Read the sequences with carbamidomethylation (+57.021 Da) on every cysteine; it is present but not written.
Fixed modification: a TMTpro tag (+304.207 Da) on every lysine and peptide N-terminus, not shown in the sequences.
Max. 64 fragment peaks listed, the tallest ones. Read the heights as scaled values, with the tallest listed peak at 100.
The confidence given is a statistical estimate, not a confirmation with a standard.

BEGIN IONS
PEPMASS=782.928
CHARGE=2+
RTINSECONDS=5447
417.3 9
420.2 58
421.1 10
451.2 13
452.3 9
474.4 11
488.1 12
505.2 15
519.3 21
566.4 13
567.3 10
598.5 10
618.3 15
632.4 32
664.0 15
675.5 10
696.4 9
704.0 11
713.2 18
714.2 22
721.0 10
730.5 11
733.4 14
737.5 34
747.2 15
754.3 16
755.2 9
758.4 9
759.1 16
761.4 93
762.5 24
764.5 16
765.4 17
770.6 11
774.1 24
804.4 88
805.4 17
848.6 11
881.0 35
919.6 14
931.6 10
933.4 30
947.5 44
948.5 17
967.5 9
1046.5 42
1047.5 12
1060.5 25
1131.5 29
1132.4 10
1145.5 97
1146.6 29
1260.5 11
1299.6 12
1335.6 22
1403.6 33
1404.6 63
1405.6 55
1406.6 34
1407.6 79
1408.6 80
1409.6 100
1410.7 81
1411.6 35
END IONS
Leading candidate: DVLEWIACVR
Posterior probability: 99%
Next best: none found
Modifications: only the fixed ones
Elemental formula: C64[13C]7H114N16[15N]2O19S
Calculated mass: 1563.8404 Da
Share of listed intensity explained: 42%
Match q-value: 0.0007
Species: Homo sapiens
Identified fragments:
420.2  b1
421.1  b1 13C
505.2  y4
519.3  b2
618.3  y5
632.4  b3
733.4  a4
761.4  b4
762.5  b4 13C
774.1  prec-H2O 2+
804.4  y6
805.4  y6 13C
933.4  y7
947.5  b5
948.5  b5 13C
1046.5  y8
1047.5  y8 13C
1060.5  b6
1131.5  b7
1132.4  b7 13C
1145.5  y9
1146.6  y9 13C

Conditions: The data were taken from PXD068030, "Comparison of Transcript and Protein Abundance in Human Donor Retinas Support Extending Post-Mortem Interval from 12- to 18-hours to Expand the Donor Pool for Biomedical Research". Material from Homo sapiens was analysed. Conditions of this sample: material: retina (macular punch inferior to fovea); mixed in multiplex: post-mortem interval 12 h and 18 h, 7 donors; fraction: high pH fraction 31% acetonitrile. Protein digestion was performed with trypsin. Measured on Orbitrap Eclipse (CID). The fragment scans are low resolution (about ±0.5 m/z).